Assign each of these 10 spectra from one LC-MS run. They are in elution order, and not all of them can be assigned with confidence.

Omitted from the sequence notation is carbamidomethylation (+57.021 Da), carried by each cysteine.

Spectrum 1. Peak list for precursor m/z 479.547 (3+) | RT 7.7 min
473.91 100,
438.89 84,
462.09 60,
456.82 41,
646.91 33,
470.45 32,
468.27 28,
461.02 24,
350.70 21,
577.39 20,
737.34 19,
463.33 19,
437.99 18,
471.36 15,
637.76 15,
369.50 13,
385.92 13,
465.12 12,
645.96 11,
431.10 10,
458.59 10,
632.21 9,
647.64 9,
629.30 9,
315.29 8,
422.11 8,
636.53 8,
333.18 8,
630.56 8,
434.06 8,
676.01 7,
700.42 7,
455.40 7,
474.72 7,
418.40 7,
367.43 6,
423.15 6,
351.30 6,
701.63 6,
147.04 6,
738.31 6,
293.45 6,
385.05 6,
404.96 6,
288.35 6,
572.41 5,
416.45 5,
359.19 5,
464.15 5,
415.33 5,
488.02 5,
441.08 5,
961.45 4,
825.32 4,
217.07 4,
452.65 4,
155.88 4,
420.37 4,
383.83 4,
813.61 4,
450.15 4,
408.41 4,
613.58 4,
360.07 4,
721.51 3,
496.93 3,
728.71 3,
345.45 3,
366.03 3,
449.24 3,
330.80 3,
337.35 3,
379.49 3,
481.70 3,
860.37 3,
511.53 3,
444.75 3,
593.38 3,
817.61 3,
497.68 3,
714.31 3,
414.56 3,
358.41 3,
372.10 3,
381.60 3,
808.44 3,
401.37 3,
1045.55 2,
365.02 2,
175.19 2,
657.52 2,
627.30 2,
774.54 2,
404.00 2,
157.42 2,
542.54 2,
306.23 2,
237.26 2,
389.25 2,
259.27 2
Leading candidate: SGGKPSDACCNGVK
Match probability: 50%
Ions assigned: 147.04 [y1 +K], 577.39 [y5], 737.34 [y6 +C], 369.50 [y6++], 808.44 [y7 +A], 462.09 [y8++ +D], 646.91 [y12++], 629.30 [b7], 315.29 [b7++], 700.42 [b8 +A], 350.70 [b8++], 860.37 [b9 +C], 431.10 [b9++], 645.96 [b13++], 422.11 [b9-H2O++ or b9-NH3++], 473.91 [parent-H2O+++], 738.31 [y6 M+1]

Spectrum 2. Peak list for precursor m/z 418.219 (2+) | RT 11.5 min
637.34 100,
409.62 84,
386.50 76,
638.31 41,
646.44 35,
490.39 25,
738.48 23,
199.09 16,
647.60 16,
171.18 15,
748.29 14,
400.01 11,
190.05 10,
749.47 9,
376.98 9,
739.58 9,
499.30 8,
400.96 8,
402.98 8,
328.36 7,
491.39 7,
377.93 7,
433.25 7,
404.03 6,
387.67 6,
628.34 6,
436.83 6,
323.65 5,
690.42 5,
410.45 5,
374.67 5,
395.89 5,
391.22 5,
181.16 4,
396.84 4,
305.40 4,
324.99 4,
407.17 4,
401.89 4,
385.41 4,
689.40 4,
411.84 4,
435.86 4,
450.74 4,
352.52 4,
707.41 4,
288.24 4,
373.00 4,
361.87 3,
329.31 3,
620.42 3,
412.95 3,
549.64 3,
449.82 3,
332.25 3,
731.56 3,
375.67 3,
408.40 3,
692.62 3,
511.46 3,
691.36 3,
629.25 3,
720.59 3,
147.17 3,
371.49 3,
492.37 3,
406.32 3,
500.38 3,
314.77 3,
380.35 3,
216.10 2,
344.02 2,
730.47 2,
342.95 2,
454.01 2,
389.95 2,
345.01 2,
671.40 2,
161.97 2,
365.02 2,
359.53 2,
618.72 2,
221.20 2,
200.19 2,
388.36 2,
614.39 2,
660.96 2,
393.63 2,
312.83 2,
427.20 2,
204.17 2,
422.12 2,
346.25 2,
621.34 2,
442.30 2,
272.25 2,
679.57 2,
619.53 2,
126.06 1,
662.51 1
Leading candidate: PTFGGTAGK
Match probability: 99%
Formula: C37H58N10O12 | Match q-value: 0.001
Ions assigned: 147.17 [y1 +K], 433.25 [y5], 490.39 [y6 +G], 637.34 [y7 +F], 738.48 [y8 +T], 199.09 [b2 +PT], 689.40 [b8], 181.16 [b2-H2O], 671.40 [b8-H2O], 171.18 [a2], 409.62 [parent-H2O++], 491.39 [y6 M+1], 638.31 [y7 M+1], 739.58 [y8 M+1]

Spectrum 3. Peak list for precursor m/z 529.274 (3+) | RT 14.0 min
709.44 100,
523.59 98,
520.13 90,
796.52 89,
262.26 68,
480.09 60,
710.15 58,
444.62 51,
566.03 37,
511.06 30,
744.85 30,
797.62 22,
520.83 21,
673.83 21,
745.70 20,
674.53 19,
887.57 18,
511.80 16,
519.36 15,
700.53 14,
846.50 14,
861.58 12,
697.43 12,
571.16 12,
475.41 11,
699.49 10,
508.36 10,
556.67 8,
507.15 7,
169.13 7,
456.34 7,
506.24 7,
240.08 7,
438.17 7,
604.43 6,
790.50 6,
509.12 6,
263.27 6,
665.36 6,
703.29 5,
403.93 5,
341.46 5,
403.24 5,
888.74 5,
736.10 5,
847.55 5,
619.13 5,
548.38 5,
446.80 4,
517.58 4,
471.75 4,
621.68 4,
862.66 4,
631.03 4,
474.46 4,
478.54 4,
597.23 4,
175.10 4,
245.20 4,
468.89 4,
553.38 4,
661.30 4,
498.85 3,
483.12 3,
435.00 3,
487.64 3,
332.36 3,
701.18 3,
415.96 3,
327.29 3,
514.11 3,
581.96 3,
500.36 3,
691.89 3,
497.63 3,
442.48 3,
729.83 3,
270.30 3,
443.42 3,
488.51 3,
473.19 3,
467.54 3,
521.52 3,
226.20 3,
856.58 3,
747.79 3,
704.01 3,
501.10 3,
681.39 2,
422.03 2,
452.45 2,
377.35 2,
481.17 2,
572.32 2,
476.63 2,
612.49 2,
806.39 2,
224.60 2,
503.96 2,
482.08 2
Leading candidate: PAASEDKPSVEVQTK
Match probability: 99%
Formula: C67H112N18O26 | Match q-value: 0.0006
Ions assigned: 475.41 [y4], 604.43 [y5 +E], 790.50 [y7 +SV], 887.57 [y8 +P], 444.62 [y8++], 508.36 [y9++ +K], 566.03 [y10++ +D], 673.83 [y12++ +SE], 709.44 [y13++ +A], 744.85 [y14++ +A], 169.13 [b2 +PA], 327.29 [b4 +AS], 456.34 [b5 +E], 571.16 [b6 +D], 699.49 [b7 +K], 796.52 [b8 +P], 700.53 [y13-H2O++], 523.59 [parent-H2O+++], 572.32 [b6 M+1], 797.62 [b8 M+1], 888.74 [y8 M+1]

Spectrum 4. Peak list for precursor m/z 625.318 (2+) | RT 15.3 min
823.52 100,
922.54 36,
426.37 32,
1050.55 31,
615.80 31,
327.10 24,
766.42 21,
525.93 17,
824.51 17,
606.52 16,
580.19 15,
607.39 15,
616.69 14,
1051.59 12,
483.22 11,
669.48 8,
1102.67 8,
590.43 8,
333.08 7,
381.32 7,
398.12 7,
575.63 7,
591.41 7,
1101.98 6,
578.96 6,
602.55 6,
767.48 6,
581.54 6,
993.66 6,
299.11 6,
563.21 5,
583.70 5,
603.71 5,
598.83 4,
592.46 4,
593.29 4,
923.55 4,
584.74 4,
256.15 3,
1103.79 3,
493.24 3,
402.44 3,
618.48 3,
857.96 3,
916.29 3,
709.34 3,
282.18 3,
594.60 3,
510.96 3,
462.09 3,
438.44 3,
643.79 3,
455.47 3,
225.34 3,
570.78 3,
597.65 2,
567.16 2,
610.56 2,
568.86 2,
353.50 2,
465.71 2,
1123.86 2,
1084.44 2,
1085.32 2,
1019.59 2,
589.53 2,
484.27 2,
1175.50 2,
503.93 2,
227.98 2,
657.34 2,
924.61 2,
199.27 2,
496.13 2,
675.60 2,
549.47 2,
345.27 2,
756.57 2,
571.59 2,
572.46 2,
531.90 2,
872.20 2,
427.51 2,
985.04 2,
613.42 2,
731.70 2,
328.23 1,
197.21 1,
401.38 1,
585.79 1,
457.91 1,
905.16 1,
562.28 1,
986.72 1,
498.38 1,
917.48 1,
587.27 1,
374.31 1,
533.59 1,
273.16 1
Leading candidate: VVGAVGGESCSVK at M+1
Match probability: 99%
Formula: C51H89N15O19S | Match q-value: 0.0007
Ions assigned: 493.24 [y4], 580.19 [y5 +S], 709.34 [y6 +E], 766.42 [y7 +G], 823.52 [y8 +G], 922.54 [y9 +V], 993.66 [y10 +A], 1050.55 [y11 +G], 525.93 [y11++], 256.15 [b3 +VVG], 327.10 [b4 +A], 426.37 [b5 +V], 483.22 [b6 +G], 669.48 [b8 +GE], 1102.67 [b12], 1084.44 [b12-H2O], 615.80 [parent-H2O++], 427.51 [b5 M+1], 484.27 [b6 M+1], 767.48 [y7 M+1], 824.51 [y8 M+1], 923.55 [y9 M+1], 1051.59 [y11 M+1], 1103.79 [b12 M+1]

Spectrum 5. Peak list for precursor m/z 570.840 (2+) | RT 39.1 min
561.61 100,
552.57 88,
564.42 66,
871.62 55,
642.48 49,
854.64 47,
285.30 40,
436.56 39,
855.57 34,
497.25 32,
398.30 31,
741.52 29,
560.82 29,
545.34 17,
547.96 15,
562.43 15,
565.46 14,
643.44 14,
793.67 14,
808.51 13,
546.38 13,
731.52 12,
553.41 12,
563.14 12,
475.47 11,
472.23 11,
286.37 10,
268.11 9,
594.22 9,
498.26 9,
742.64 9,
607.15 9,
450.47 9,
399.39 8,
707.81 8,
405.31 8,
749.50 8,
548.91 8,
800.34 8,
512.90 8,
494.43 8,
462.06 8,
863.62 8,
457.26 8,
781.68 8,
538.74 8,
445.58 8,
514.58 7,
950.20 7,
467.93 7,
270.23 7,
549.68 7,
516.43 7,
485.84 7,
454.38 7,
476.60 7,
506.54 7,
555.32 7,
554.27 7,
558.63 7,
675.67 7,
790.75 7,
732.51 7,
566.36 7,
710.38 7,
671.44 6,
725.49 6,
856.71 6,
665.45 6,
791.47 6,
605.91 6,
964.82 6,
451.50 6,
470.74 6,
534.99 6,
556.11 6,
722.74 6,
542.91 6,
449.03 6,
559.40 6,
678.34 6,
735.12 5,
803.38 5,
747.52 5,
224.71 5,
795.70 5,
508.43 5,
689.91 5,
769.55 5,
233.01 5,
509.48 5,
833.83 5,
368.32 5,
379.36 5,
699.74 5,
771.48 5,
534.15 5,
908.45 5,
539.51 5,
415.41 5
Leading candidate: GLVPVLSAASAR
Match probability: 20%
Other contenders: FHLVPGEVLK at M+2 10%
The fragments do not clearly separate these candidates.
Ions assigned (best match): 475.47 [y5], 871.62 [y9], 436.56 [y9++], 270.23 [b3 +GLV], 808.51 [b9], 545.34 [y6-NH3]

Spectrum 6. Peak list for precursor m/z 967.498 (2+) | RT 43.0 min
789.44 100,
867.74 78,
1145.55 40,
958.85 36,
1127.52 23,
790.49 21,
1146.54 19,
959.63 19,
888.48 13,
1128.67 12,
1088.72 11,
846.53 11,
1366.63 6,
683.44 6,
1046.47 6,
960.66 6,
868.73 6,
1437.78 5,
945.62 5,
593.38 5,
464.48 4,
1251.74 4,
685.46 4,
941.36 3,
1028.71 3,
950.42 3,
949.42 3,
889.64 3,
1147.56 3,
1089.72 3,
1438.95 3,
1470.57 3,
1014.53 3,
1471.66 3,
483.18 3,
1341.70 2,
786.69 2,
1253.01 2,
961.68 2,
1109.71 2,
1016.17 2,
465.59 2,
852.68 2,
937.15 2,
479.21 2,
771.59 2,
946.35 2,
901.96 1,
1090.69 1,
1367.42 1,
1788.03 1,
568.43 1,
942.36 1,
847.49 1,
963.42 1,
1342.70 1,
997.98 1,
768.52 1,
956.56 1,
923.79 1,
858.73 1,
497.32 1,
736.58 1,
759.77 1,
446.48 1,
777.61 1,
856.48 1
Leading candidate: LSPAQADYISVPVEGPYK
Match probability: 99%
Formula: C89H136N20O28 | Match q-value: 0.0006
Ions assigned: 464.48 [y4], 593.38 [y5 +E], 789.44 [y7 +PV], 888.48 [y8 +V], 1088.72 [y10 +IS], 1251.74 [y11 +Y], 1366.63 [y12 +D], 1437.78 [y13 +A], 867.74 [y16++ +PAQ], 683.44 [b7], 846.53 [b8 +Y], 1046.47 [b10 +IS], 1145.55 [b11 +V], 1341.70 [b13 +PV], 941.36 [b9-H2O], 1028.71 [b10-H2O], 1127.52 [b11-H2O], 958.85 [parent-H2O++], 790.49 [y7 M+1], 847.49 [b8 M+1], 889.64 [y8 M+1], 942.36 [b9-H2O M+1], 1089.72 [y10 M+1], 1146.54 [b11 M+1], 1342.70 [b13 M+1], 1438.95 [y13 M+1]

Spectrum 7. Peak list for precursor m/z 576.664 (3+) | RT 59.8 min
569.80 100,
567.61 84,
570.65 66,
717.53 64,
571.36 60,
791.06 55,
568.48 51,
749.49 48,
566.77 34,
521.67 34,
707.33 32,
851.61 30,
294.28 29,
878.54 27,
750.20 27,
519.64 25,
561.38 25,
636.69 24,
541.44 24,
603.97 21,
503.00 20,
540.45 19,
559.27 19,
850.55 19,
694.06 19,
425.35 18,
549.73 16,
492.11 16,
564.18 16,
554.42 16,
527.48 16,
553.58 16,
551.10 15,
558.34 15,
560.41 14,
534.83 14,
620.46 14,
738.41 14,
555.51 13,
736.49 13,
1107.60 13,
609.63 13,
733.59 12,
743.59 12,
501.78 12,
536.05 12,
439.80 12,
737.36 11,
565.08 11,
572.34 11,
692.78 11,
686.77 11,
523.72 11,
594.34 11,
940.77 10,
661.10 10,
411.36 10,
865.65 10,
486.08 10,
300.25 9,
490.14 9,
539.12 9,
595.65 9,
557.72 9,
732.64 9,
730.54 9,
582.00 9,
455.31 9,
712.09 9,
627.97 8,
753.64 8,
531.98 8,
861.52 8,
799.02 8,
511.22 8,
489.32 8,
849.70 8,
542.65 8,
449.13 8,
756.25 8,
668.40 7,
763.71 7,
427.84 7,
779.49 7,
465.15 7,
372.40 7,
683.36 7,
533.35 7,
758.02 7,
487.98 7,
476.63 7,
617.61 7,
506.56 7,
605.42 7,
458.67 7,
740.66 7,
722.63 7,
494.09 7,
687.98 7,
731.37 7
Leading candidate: IGVNAIPAIEEVNIFK at M+1
Match probability: 99%
Formula: C80H131N19O23 | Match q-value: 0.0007
Ions assigned: 294.28 [y2 +FK], 620.46 [y5 +VNI], 749.49 [y6 +E], 878.54 [y7 +E], 531.98 [y9++ +AI], 455.31 [b5], 736.49 [b8 +IPA], 849.70 [b9 +I], 425.35 [b9++], 490.14 [b10++ +E], 1107.60 [b11 +E], 554.42 [b11++], 603.97 [b12++ +V], 661.10 [b13++ +N], 717.53 [b14++ +I], 791.06 [b15++ +F], 861.52 [y7-NH3], 627.97 [y11-H2O++], 540.45 [a6]

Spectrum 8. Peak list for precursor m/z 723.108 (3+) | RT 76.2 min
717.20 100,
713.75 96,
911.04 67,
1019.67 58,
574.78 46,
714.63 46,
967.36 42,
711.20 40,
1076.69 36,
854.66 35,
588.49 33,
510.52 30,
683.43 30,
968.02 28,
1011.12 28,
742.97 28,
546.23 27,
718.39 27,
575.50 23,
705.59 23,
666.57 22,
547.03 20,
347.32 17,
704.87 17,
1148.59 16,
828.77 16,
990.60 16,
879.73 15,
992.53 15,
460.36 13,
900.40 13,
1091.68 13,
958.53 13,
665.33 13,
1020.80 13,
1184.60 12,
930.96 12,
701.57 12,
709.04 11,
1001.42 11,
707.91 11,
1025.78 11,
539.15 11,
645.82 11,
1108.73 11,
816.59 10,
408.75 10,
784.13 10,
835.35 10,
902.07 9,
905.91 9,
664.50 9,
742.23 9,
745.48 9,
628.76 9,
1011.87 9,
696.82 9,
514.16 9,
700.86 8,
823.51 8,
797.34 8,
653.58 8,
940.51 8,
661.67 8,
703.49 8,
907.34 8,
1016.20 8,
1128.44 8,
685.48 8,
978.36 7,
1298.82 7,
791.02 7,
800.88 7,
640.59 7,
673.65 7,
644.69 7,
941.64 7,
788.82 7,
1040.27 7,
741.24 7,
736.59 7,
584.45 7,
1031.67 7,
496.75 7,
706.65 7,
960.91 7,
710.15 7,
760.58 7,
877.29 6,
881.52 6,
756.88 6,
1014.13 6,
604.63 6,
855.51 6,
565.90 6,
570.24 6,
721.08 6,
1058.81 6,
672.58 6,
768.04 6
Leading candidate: VLGVNTVPVLVGPVSYLLLSK
Match probability: 99%
Formula: C103H175N23O27 | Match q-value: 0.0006
Ions assigned: 347.32 [y3 +LSK], 460.36 [y4 +L], 736.59 [y6 +YL], 823.51 [y7 +S], 1019.67 [y9 +PV], 510.52 [y9++], 1076.69 [y10 +G], 539.15 [y10++], 588.49 [y11++ +V], 742.97 [y14++ +PVL], 900.40 [y17++ +NTV], 978.36 [y19++ +GV], 584.45 [b6], 683.43 [b7 +V], 1091.68 [b11], 574.78 [b12++ +G], 854.66 [b17++], 911.04 [b18++ +L], 967.36 [b19++ +L], 1011.12 [b20++ +S], 685.48 [y13-H2O++], 565.90 [b12-H2O++], 902.07 [b18-H2O++], 717.20 [parent-H2O+++], 1020.80 [y9 M+1]

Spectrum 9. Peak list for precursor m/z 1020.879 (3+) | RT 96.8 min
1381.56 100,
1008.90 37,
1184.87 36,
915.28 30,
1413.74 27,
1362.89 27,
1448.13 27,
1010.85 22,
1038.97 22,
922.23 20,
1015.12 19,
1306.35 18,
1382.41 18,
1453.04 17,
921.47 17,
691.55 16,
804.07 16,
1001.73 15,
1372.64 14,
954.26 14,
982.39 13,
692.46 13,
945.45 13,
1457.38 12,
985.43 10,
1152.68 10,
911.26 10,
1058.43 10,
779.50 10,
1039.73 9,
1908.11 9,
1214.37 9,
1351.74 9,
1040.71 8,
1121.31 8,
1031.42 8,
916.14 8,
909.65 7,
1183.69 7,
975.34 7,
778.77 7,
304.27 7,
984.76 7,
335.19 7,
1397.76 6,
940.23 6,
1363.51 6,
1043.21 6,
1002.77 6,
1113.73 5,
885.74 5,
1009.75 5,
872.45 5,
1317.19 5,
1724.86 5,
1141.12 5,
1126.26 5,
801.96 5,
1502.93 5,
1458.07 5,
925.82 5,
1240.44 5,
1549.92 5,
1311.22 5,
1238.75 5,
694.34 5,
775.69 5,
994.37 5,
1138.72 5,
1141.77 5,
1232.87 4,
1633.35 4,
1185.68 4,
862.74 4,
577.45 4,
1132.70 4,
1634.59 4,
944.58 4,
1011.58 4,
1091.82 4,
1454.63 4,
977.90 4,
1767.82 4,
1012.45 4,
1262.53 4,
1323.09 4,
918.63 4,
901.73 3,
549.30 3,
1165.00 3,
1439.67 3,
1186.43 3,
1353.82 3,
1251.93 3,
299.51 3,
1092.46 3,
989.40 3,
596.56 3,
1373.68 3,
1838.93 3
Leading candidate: ALIPGEISYFFLTGLQGVIGGFSNELTSK at M+2
Match probability: 95%
Formula: C143H220N32O42 | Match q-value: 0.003
Ions assigned: 335.19 [y3 +TSK], 577.45 [y5 +EL], 691.55 [y6 +N], 982.39 [y9 +GFS], 1152.68 [y11 +IG], 1251.93 [y12 +V], 1549.92 [y15 +LQG], 775.69 [y15++], 804.07 [y16++ +G], 911.26 [y18++ +LT], 984.76 [y19++ +F], 1058.43 [y20++ +F], 1381.56 [y26++], 944.58 [b9], 1091.82 [b10 +F], 1238.75 [b11 +F], 1351.74 [b12 +L], 1453.04 [b13 +T], 954.26 [b18++], 1010.85 [b19++ +I], 1038.97 [b20++ +G], 1184.87 [b23++ +GFS], 1306.35 [b25++ +NE], 1362.89 [b26++ +L], 1372.64 [y26-H2O++], 945.45 [b18-H2O++], 1001.73 [b19-H2O++], 1448.13 [b28-H2O++]

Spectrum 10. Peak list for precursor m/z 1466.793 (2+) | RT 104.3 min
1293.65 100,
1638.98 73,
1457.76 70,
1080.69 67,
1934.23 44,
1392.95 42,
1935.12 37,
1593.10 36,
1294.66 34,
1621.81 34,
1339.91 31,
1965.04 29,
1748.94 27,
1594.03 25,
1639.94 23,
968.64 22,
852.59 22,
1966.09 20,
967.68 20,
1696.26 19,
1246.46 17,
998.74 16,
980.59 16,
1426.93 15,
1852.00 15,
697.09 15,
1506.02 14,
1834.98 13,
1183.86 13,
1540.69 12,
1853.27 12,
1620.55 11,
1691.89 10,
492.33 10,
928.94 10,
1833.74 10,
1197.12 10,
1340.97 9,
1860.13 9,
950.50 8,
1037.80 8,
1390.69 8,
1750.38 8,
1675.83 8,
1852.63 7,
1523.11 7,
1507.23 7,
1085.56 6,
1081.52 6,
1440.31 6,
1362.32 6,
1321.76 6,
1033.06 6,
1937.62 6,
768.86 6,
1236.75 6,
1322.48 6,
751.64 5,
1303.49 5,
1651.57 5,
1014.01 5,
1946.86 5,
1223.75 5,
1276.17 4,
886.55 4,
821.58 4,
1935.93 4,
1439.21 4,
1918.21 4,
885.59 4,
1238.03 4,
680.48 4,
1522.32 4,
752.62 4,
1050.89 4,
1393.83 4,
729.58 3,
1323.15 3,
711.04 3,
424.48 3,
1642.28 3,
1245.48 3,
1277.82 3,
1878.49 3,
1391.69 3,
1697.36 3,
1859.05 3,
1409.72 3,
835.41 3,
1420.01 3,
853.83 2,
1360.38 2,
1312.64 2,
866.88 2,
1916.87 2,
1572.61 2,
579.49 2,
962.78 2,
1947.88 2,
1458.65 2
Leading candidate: GGVIDTATGILGQGVSLVGGVIDTATSFLGR at M+1
Match probability: 99%
Formula: C128H215N35O43 | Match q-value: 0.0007
Ions assigned: 492.33 [y4], 579.49 [y5 +S], 680.48 [y6 +T], 751.64 [y7 +A], 852.59 [y8 +T], 967.68 [y9 +D], 1080.69 [y10 +I], 1236.75 [y12 +GV], 1293.65 [y13 +G], 1392.95 [y14 +V], 1506.02 [y15 +L], 1593.10 [y16 +S], 1934.23 [y20], 1303.49 [y27++], 885.59 [b10], 998.74 [b11 +L], 1183.86 [b13 +GQ], 1339.91 [b15 +GV], 1426.93 [b16 +S], 1638.98 [b18 +LV], 1860.13 [y19-NH3], 424.48 [b5-H2O], 980.59 [b11-H2O], 1037.80 [b12-H2O], 1223.75 [b14-NH3], 1523.11 [b17-NH3], 1457.76 [parent-H2O++], 1081.52 [y10 M+1], 1294.66 [y13 M+1], 1340.97 [b15 M+1], 1393.83 [y14 M+1], 1594.03 [y16 M+1], 1639.94 [b18 M+1], 1935.12 [y20 M+1]

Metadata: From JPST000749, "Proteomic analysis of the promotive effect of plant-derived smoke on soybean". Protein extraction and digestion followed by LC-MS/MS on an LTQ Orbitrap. Sample details: organism: Glycine max (soybean). The digest was prepared with trypsin. The spectra were recorded on LTQ Orbitrap. MS2 resolution: low (0.5 m/z tolerance).